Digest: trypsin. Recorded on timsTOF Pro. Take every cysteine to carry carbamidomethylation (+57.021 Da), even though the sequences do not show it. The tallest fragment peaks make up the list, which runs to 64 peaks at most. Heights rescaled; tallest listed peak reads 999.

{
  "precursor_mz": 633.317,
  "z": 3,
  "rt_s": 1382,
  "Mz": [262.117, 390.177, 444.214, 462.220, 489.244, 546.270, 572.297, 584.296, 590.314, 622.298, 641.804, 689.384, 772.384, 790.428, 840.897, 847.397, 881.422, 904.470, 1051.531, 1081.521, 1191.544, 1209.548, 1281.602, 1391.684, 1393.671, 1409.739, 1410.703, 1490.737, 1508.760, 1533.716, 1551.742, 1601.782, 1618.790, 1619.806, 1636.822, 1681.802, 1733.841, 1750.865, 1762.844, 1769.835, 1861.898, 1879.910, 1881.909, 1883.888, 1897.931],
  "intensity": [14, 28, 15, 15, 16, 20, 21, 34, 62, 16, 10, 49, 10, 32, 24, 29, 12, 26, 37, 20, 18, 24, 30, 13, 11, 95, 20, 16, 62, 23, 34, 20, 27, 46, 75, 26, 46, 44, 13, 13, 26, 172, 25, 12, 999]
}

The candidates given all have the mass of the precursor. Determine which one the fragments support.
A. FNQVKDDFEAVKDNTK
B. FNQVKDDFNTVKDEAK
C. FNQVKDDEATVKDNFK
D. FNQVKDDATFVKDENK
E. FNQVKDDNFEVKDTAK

Select B (FNQVKDDFNTVKDEAK). b and y ions with a match: 10 for A, 17 for B, 10 for C, 9 for D and 11 for E.

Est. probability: 0.99
Assignments:
1897.931: parent
1636.822: y14
590.314: y5
1508.760: y13
689.384: y6
1733.841: b15-H2O
1619.806: y14-NH3
1750.865: y15
1051.531: y9
1551.742: b13
790.428: y7
1281.602: y11
847.397: b7
390.177: b3
1618.790: y14-H2O
904.470: y8
840.897: b14++
1209.548: b10
1533.716: b13-H2O
572.297: y5-H2O
1191.544: b10-H2O
1490.737: y13-H2O
489.244: b4
444.214: y4-H2O
462.220: y4
262.117: b2
1391.684: y12-H2O